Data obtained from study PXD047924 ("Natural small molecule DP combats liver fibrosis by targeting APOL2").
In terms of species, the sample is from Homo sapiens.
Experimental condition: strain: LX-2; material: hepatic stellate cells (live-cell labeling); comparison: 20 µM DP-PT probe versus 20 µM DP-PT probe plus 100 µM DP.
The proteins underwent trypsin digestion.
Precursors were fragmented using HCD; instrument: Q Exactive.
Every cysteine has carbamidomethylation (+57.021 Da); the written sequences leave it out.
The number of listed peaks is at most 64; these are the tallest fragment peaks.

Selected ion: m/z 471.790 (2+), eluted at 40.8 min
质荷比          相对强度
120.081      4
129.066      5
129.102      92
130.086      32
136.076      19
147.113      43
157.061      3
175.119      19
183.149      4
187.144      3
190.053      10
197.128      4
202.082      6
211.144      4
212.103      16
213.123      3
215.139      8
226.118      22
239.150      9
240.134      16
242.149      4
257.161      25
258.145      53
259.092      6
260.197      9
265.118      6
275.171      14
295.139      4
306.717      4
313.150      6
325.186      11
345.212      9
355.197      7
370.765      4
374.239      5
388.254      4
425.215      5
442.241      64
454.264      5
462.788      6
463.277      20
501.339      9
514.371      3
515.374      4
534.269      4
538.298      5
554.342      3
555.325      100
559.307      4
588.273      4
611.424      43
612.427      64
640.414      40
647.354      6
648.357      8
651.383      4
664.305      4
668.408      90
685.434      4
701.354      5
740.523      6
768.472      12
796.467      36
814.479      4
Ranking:
1) RAVDLIQK | 65%
Explained peaks: y1-H2O = 129.102 | y1-NH3 = 130.086 | y1 = 147.113 | int. IQ = 242.149 | y2-H2O = 257.161 | y2-NH3 = 258.145 | y2 = 275.171 | y3 = 388.254 | b4-NH3 = 425.215 | b4 = 442.241 | precursor-H2O(2+) = 462.788 | precursor-NH3(2+) = 463.277 | y4 = 501.339 | b5-NH3 = 538.298 | b5 = 555.325 | a6 = 640.414 | b6-NH3 = 651.383 | b6 = 668.408 | a7 = 768.472 | b7 = 796.467